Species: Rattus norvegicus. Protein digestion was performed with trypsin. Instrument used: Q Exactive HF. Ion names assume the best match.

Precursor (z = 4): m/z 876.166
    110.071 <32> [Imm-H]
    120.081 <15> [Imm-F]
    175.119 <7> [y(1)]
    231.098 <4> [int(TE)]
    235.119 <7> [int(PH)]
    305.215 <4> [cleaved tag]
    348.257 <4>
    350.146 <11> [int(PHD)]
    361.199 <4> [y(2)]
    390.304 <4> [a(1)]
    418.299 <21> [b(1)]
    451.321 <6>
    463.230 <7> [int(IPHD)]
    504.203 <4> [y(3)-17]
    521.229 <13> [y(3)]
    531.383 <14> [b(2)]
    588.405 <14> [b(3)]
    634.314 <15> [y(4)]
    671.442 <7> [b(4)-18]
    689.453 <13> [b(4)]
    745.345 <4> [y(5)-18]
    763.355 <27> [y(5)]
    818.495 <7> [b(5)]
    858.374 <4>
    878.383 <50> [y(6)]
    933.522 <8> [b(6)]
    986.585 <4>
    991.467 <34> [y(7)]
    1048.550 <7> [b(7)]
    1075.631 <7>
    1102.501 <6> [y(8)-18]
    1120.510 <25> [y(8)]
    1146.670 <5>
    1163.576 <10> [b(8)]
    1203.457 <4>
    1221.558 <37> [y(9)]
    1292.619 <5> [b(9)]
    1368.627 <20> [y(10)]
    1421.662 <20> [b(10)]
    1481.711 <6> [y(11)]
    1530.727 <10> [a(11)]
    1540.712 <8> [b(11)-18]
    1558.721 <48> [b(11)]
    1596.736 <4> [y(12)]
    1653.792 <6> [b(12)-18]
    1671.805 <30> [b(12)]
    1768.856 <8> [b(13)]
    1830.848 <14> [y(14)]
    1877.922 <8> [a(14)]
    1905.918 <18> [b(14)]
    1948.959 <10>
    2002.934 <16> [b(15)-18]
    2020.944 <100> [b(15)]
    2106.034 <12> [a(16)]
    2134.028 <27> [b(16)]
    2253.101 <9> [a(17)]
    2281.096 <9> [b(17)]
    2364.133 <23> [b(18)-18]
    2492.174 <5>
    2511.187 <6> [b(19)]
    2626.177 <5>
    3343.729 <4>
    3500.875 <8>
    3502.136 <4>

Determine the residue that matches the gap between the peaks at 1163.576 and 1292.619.
The gap comes to 129.043. The residue that fits is glutamate (E), residue mass 129.043.

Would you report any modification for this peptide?
Yes, the following: a TMTpro tag on the N-terminus and carbamidomethylation on C24.

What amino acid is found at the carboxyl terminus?
That is arginine (R).

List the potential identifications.
[TMTpro]-ILGTEDDDEEHIPHDLFTELDEIC[Carbamidomethyl]WR
Chance of being right: 0.99
Not ruled out: none in contention

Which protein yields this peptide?
Sodium-driven chloride bicarbonate exchanger (Slc4a10, Q80ZA5), residues 102 to 127.

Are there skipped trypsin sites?
None were missed.

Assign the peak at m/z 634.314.
That peak, m/z 634.314, is y(4): the last 4 residues (ICWR), charge 1+.

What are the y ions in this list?
y1, y2, y3, y4, y5, y6, y7, y8, y9, y10, y11, y12 and y14.